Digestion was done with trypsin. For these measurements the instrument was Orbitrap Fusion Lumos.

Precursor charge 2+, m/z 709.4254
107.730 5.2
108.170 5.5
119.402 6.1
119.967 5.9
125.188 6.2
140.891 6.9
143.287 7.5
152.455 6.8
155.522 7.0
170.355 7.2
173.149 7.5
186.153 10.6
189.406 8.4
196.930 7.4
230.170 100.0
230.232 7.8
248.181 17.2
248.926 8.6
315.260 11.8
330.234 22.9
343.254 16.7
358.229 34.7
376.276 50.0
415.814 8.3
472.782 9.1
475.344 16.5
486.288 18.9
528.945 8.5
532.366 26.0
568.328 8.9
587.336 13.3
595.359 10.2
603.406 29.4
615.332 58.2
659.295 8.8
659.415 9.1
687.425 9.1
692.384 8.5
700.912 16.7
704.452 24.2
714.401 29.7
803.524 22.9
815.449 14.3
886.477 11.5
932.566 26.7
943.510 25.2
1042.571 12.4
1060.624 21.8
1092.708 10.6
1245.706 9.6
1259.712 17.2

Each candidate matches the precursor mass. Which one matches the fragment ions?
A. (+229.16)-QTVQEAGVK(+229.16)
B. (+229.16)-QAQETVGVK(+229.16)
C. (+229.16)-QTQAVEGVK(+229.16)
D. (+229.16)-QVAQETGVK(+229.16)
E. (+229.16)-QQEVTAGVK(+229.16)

E fits best.

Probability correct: 99%
Fragment ions: 376.276 [y1]; 475.344 [y2]; 532.366 [y3]; 603.406 [y4]; 704.452 [y5]; 803.524 [y6]; 932.566 [y7]; 1060.624 [y8]; 358.229 [b1]; 486.288 [b2]; 615.332 [b3]; 714.401 [b4]; 815.449 [b5]; 886.477 [b6]; 943.510 [b7]; 1042.571 [b8]; 687.425 [y5-NH3]; 330.234 [a1]; 587.336 [a3]; 700.912 [parent-NH3^2+]; 230.170 [cleaved tag]